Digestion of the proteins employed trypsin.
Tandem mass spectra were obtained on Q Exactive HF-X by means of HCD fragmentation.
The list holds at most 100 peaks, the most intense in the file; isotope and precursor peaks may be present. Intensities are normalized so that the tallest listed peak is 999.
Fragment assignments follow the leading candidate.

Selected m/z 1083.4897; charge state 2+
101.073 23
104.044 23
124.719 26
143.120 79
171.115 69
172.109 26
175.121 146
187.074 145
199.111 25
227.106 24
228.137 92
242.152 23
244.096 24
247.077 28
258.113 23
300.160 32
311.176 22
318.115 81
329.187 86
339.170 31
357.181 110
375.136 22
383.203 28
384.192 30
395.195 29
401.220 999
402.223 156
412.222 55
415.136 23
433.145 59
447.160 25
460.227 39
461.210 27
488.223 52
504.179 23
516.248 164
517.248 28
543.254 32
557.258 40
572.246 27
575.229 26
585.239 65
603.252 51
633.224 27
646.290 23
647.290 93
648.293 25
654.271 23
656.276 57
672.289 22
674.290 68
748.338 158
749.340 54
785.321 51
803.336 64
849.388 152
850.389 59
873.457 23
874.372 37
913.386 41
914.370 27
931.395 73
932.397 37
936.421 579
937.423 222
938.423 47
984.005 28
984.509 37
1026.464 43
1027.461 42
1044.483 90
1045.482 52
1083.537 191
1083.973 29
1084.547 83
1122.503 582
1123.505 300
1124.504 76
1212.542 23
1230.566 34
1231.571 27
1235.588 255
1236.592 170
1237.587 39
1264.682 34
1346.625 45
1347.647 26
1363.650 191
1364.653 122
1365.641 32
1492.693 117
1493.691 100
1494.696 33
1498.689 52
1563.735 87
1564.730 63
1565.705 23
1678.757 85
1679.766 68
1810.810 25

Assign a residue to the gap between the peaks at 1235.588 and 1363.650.
Difference 128.062, in line with glutamine (Q) (residue mass 128.059).

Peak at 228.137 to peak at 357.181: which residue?
The interval measures 129.044 and matches glutamate (E), residue mass 129.043.

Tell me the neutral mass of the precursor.
Applying (m/z − 1.00728) × 2 yields 2164.965 Da.

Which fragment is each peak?
175.121: y1 +R, 401.220: y3 +PE, 516.248: y4 +D, 647.290: y5 +M, 748.338: y6 +T, 849.388: y7 +T, 936.421: y8 +S, 1122.503: y9 +W, 1235.588: y10 +L, 1363.650: y11 +Q, 1492.693: y12 +E, 1563.735: y13 +A, 1678.757: y14 +D, 171.115: b2 +GL, 228.137: b3 +G, 357.181: b4 +E, 488.223: b5 +M, 603.252: b6 +D, 674.290: b7 +A, 803.336: b8 +E, 931.395: b9 +Q, 1044.483: b10 +L, 1230.566: b11 +W, 384.192: y3-NH3, 1346.625: y11-NH3, 339.170: b4-H2O, 585.239: b6-H2O, 656.276: b7-H2O, 785.321: b8-H2O, 913.386: b9-H2O, 914.370: b9-NH3, 1026.464: b10-H2O, 1212.542: b11-H2O, 143.120: a2, 329.187: a4, 460.227: a5, 646.290: a7, 187.074: GE internal, 199.111: PE-CO internal, 227.106: PE internal, 242.152: QL internal, 247.077: MD internal, 258.113: EQ internal, 300.160: LGE internal, 318.115: GEM internal, 433.145: GEMD internal, 447.160: EMDA internal, 101.073: immonium Q, 402.223: y3 13C, 517.248: y4 13C, 648.293: y5 13C, 749.340: y6 13C, 850.389: y7 13C, 932.397: b9 13C, 937.423: y8 13C, 938.423: y8 13C2, 1027.461: b10-H2O 13C, 1045.482: b10 13C, 1123.505: y9 13C, 1124.504: y9 13C2, 1231.571: b11 13C, 1236.592: y10 13C, 1237.587: y10 13C2, 1364.653: y11 13C, 1493.691: y12 13C, 1494.696: y12 13C2, 1564.730: y13 13C, 1679.766: y14 13C

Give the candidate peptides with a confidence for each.
GLGEMDAEQLWSTTMDPER
How sure: 99%

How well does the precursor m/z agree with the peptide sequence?
Error +11.2 ppm vs. calculated m/z 1083.4775.

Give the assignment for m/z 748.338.
The peak at m/z 748.338 belongs to y6, i.e. the last 6 residues (TMDPER), charge 1+.

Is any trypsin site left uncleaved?
Count: 0.